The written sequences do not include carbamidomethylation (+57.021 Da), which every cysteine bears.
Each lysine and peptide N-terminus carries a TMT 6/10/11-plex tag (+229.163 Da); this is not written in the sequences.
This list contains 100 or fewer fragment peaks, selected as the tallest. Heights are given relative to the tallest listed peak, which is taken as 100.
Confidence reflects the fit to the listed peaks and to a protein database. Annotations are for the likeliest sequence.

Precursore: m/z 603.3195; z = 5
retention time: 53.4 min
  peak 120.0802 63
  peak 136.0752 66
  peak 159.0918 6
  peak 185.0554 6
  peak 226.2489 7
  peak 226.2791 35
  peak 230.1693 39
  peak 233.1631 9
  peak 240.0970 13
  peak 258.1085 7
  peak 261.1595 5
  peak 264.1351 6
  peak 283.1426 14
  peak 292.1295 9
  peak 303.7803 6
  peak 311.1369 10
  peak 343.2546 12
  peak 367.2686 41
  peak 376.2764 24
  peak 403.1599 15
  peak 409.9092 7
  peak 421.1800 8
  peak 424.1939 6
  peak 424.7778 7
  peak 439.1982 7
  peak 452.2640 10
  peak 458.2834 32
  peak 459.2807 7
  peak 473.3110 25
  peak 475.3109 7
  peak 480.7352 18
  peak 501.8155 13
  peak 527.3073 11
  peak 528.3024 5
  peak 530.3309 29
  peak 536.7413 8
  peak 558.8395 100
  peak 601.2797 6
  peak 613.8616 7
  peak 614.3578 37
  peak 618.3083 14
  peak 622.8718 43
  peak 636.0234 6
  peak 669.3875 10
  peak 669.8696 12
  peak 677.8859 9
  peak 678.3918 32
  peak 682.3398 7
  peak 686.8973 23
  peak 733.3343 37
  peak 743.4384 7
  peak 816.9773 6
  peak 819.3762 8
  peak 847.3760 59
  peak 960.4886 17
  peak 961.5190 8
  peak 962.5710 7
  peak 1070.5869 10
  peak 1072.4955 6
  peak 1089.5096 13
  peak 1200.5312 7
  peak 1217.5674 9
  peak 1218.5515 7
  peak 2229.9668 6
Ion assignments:
* 376.2764 = y1
* 367.2686 = y2++
* 424.7778 = y3++
* 473.3110 = y4++
* 501.8155 = y5++
* 530.3309 = y6++
* 558.8395 = y7++
* 622.8718 = y8++
* 686.8973 = y9++
* 743.4384 = y10++
* 816.9773 = y11++
* 343.2546 = b1
* 458.2834 = b2
* 618.3083 = b3
* 733.3343 = b4
* 847.3760 = b5
* 1089.5096 = b7
* 1217.5674 = b8
* 613.8616 = y8-H2O++
* 614.3578 = y8-NH3++
* 677.8859 = y9-H2O++
* 678.3918 = y9-NH3++
* 1072.4955 = b7-NH3
* 1200.5312 = b8-NH3
* 233.1631 = internal FI-CO
* 240.0970 = internal EQ-H2O
* 258.1085 = internal EQ
* 261.1595 = internal FI
* 264.1351 = internal QY-CO
* 283.1426 = internal YF-CO
* 292.1295 = internal QY
* 311.1369 = internal YF
* 439.1982 = internal QYF
* 120.0802 = immonium F
* 136.0752 = immonium Y
* 230.1693 = whole tag
Candidate: IDCDNLEQYFIQQGGGPDKK
Assignment confidence: very high, 99%
Molecular formula: C124[13C]12H213N30[15N]3O41S; Calculated monoisotopic mass: 3011.5631 Da; Precursor mass error: -0.7 ppm; Backbone bonds with an ion: 18 of 19; Protein: ATP-dependent RNA helicase DDX1 (DDX1, Q92499); Residues: 517-536; Species: Homo sapiens; Observed mass: 3011.561 Da

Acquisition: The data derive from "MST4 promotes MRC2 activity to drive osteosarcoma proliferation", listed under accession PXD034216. Organism(s): Homo sapiens. Experimental condition: strain: SaOS-2; material: osteosarcoma cells; tmt mix: MST4 overexpression and empty vector control, three replicates each. Protein digestion was performed with trypsin. Fragmentation: HCD; instrument: Orbitrap Fusion.